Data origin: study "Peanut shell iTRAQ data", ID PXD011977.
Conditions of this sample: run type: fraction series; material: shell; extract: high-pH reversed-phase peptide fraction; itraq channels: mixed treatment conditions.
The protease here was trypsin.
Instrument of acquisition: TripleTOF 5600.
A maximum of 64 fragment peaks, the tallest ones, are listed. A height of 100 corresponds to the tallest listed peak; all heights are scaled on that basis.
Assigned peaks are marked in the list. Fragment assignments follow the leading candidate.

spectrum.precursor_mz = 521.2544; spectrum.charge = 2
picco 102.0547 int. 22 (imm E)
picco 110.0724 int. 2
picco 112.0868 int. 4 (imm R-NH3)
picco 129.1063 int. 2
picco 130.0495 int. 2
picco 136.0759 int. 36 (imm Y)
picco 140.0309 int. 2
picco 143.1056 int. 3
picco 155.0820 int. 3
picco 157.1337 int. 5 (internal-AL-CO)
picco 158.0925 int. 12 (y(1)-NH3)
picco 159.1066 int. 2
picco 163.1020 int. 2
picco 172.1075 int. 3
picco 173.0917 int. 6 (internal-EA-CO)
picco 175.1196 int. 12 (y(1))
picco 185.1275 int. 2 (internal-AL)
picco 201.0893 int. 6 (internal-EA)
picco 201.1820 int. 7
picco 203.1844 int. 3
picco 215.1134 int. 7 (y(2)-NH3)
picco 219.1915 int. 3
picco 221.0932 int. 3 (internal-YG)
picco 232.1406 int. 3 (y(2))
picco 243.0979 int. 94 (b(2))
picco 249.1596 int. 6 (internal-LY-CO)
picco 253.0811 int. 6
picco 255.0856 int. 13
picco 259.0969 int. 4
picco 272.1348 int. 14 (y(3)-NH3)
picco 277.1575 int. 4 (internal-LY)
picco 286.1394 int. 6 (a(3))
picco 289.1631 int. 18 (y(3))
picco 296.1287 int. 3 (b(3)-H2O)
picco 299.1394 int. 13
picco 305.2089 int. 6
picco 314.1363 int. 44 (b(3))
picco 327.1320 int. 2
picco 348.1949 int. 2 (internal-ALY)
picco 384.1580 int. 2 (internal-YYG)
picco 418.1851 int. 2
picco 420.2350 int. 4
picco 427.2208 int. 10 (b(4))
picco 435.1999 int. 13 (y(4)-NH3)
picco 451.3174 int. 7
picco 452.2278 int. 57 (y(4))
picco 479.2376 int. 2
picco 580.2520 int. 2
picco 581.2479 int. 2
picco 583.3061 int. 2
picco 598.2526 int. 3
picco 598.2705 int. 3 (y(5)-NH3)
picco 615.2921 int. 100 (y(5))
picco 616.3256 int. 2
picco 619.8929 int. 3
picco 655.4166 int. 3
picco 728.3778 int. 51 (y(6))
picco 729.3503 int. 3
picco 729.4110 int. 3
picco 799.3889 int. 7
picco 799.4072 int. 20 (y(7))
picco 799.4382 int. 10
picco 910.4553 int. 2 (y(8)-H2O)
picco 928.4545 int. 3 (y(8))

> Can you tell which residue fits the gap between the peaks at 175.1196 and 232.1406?
gap=57.0210; residue=glycine (G); residue mass=57.0215

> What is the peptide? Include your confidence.
(+42.01)-AEALYYGGR
Certainty: 0.99
Not ruled out: nothing close

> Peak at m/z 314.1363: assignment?
m/z 314.1363 corresponds to b(3), i.e. the first 3 residues (AEA), charge 1+.

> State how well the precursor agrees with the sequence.
The m/z calculates to 521.2536, so the error is +1.5 ppm.

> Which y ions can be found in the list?
y1, y2, y3, y4, y5, y6, y7 and y8.